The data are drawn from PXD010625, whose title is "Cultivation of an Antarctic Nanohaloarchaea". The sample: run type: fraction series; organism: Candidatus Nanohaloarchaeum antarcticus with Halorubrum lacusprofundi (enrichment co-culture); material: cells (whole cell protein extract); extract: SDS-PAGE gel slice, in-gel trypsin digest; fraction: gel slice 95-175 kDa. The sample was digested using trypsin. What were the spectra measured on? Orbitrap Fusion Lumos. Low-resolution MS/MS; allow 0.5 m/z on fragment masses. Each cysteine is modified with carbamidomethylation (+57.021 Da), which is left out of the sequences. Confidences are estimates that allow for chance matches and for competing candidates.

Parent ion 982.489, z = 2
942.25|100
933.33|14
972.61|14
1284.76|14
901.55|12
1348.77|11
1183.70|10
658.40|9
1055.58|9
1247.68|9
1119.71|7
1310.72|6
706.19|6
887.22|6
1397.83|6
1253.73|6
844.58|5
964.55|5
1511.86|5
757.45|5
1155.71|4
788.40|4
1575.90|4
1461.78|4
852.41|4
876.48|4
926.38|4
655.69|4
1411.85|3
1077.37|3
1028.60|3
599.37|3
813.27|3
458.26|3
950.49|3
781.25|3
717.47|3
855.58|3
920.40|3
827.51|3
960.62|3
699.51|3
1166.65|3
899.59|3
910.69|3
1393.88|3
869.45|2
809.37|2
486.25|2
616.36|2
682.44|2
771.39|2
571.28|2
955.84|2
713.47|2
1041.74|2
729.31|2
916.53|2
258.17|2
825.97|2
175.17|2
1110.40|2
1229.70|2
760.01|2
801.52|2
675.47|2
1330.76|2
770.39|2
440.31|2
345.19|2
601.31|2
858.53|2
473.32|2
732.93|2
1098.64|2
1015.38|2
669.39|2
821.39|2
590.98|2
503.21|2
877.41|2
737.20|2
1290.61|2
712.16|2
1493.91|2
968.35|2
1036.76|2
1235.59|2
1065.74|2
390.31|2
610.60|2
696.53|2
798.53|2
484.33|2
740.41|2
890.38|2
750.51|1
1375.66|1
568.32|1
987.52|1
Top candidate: GSMLNLTQM[+15.9949]AGSVGQQAVR
Confidence: 99%
Share of listed intensity explained: 25% | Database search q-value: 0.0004 | Observed mass: 1962.963 Da | Residues the ladder does not order: G1-S2, M3-L4, G14-Q15, Q16-V18
Explained peaks: y1 = 175.17, y4 = 473.32, y6 = 658.40, y7 = 757.45, y8 = 844.58, y9 = 901.55, y10 = 972.61, y11 = 1119.71, y12 = 1247.68, y13 = 1348.77, y14 = 1461.78, y15 = 1575.90, y17(2+) = 910.69, b6 = 616.36, b7 = 717.47, y12-H2O = 1229.70, b3-H2O = 258.17, b5-NH3 = 486.25, b6-NH3 = 599.37, b7-H2O = 699.51, a9 = 964.55